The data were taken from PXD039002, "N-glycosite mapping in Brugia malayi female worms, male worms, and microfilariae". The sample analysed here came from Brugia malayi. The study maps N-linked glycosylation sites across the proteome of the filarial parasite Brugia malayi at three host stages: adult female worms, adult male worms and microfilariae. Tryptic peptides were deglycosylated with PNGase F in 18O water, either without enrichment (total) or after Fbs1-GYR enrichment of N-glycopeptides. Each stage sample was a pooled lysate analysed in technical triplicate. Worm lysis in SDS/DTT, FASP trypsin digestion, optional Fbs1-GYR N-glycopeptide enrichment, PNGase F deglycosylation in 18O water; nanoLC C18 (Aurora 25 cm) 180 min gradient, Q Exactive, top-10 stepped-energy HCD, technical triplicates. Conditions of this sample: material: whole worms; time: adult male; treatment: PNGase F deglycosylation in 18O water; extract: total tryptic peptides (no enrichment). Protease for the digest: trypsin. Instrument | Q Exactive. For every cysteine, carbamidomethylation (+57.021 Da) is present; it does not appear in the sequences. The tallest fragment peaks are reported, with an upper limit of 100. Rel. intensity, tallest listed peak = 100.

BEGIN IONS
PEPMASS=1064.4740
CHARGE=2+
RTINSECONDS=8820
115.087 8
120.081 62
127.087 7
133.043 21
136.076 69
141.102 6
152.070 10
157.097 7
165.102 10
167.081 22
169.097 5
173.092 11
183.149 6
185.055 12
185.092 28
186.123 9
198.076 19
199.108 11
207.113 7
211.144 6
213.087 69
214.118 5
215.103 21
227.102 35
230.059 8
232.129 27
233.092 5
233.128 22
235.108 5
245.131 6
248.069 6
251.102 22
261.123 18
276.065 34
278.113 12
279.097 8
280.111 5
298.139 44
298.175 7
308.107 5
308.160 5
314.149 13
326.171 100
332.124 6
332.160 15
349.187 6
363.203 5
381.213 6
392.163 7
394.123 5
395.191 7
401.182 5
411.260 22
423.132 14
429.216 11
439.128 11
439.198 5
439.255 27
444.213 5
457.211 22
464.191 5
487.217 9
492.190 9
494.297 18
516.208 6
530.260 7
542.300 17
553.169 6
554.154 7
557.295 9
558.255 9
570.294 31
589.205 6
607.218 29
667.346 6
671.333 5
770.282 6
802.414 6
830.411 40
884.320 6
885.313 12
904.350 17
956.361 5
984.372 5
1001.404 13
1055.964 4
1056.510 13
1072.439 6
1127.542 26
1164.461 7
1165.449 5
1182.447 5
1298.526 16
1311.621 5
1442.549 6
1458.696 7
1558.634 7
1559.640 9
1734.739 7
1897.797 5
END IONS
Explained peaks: imm. F 120.081 | imm. C(cam) 133.043 | imm. Y 136.076 | a2 183.149 | b2 211.144 | y2-H2O 214.118 | y2-NH3 215.103 | y2 232.129 | PEA internal 298.139 | a3 298.175 | b3-H2O 308.160 | PSF-H2O internal 314.149 | b3 326.171 | PSF internal 332.160 | MPY internal 392.163 | y3 395.191 | a4 411.260 | FCD internal 423.132 | CDY internal 439.128 | b4 439.255 | PDLM internal 457.211 | PYPE internal 487.217 | PSFC internal 492.190 | a5 542.300 | CDYN internal 553.169 | PYPEA internal 558.255 | b5 570.294 | PSFCD internal 607.218 | b6 667.346 | PSFCDY internal 770.282 | a7 802.414 | b7 830.411 | y7 904.350 | y8-NH3 984.372 | y8 1001.404 | precursor-NH3^2 1055.964 | b9 1056.510 | y9 1072.439 | b10 1127.542 | y11 1298.526 | b12 1311.621 | b13 1458.696
Plausible peptides:
  LPDLMPYPEAPSFCDYNV (prob. 99%)
PTMs: only the fixed ones | Chemical formula: C97H138N20O30S2 | Error: +0.2 ppm | Intensity explained: 56% | Bond coverage: 13 of 17 | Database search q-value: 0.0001 | Measured neutral mass: 2126.933 Da